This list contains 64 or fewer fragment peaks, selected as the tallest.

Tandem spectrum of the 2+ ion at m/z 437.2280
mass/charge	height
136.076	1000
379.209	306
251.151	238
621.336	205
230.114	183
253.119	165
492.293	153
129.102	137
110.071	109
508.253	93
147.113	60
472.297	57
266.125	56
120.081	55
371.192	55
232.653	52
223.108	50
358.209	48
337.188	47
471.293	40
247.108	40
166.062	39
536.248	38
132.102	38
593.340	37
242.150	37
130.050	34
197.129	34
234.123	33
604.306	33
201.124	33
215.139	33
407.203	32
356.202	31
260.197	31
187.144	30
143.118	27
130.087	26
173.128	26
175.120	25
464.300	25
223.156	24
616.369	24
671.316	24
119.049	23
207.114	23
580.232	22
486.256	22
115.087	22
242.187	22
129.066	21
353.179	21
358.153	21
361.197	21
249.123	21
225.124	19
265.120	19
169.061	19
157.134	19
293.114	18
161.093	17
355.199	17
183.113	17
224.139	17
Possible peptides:
1. IHQIEYA [70%]
Fragment annotation: y2 253.119; b2 251.151; b3 379.209; b4 492.293; b5 621.336; b3-H2O 361.197; b5-NH3 604.306; a2 223.156; a4 464.300; a5 593.340; internal-QI 242.150; internal-EY-CO 265.120; internal-HQ 266.125; internal-EY 293.114; internal-QIE-H2O 353.179; internal-QIE 371.192; internal-HQIE 508.253; immonium H 110.071; immonium Y 136.076

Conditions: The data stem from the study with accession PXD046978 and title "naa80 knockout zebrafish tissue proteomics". The sample was obtained from Danio rerio. Sample conditions: material: gut; genotype: wild type. The proteins were cleaved with trypsin. MS/MS on Orbitrap Exploris 480, fragmentation by HCD.